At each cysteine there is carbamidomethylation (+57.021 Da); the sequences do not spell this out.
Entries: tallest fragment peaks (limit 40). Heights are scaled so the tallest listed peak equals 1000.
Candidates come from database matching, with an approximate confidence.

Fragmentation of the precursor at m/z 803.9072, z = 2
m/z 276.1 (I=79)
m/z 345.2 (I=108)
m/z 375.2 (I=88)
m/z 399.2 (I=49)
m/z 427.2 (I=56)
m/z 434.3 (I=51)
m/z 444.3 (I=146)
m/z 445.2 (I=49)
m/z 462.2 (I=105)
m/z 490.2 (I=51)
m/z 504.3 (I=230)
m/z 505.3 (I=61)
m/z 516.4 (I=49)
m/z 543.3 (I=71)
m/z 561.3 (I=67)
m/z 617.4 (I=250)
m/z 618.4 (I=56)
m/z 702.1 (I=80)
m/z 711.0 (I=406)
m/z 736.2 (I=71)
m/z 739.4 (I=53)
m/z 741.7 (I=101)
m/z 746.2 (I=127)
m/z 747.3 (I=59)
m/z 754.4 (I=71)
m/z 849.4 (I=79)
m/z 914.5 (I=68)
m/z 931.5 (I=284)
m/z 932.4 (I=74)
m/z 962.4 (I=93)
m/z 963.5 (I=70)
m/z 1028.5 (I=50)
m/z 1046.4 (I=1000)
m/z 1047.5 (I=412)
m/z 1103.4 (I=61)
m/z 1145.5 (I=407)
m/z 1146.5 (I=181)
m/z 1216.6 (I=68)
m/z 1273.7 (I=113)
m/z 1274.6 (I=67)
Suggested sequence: VSFGAVDQGEIEVTR
Reliability: firm
Mods: none; Mass error: -0.0 ppm; Share of listed intensity explained: 85%; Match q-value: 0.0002; Source protein: Methyltransferase type 11 domain-containing protein (TCDM_07419, V5AUM3); Protein's organism: Trypanosoma cruzi; Observed mass: 1605.800 Da
Ions assigned: [(276.1, "y2"), (375.2, "y3"), (434.3, "a5"), (444.3, "b5-H2O"), (462.2, "b5"), (504.3, "y4"), (505.3, "y4 M+1"), (543.3, "b6-H2O"), (561.3, "b6"), (617.4, "y5"), (618.4, "y5 M+1"), (711.0, "y13++"), (746.2, "y6"), (747.3, "y6 M+1"), (754.4, "y14++"), (914.5, "y8-NH3"), (931.5, "y8"), (932.4, "y8 M+1"), (962.4, "a10"), (1028.5, "y9-H2O"), (1046.4, "y9"), (1047.5, "y9 M+1"), (1103.4, "b11"), (1145.5, "y10"), (1146.5, "y10 M+1"), (1216.6, "y11"), (1273.7, "y12"), (1274.6, "y12 M+1")]

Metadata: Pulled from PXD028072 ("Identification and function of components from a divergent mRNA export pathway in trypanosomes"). The origin of the sample is Trypanosoma cruzi Dm28c. The sample: strain: Dm28c; genotype: wild type. Protease for the digest: trypsin. Acquisition instrument: LTQ Orbitrap XL ETD. Fragment masses are of low resolution, good to about 0.5 m/z.